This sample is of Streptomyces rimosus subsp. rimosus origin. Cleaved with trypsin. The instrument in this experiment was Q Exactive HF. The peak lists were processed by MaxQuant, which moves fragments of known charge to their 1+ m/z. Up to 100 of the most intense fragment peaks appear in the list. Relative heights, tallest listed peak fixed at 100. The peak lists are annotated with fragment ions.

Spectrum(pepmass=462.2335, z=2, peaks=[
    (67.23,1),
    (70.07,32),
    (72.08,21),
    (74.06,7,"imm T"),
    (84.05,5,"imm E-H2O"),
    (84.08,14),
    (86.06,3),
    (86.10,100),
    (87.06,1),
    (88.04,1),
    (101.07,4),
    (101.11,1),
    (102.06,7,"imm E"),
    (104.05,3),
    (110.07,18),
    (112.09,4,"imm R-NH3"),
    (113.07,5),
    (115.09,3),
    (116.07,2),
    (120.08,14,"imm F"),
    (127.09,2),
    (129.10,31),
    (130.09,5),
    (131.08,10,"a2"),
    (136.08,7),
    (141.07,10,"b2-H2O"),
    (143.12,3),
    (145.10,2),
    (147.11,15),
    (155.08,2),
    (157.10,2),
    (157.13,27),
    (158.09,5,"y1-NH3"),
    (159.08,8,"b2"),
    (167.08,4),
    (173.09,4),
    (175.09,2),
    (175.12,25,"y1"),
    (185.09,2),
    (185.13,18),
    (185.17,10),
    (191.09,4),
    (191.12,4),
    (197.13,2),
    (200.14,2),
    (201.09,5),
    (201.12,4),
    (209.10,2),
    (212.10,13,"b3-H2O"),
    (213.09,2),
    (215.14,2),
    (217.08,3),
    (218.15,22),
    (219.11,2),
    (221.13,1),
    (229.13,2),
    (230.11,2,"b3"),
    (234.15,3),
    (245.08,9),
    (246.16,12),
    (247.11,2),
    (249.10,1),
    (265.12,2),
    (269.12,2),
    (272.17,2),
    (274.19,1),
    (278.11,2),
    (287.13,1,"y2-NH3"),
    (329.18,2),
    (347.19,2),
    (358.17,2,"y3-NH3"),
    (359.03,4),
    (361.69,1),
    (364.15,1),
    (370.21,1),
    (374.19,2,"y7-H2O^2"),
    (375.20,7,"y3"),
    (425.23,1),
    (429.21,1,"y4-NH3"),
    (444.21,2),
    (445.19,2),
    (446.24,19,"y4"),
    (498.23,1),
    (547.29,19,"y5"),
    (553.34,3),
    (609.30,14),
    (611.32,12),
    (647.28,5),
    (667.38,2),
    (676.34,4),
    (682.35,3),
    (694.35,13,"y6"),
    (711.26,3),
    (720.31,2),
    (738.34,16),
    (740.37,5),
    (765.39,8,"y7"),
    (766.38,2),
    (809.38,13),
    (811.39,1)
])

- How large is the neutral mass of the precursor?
  Computed: 922.452 Da. Method: (m/z − 1.00728) × 2.

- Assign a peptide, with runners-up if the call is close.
  - GTAFTAAER, 0.99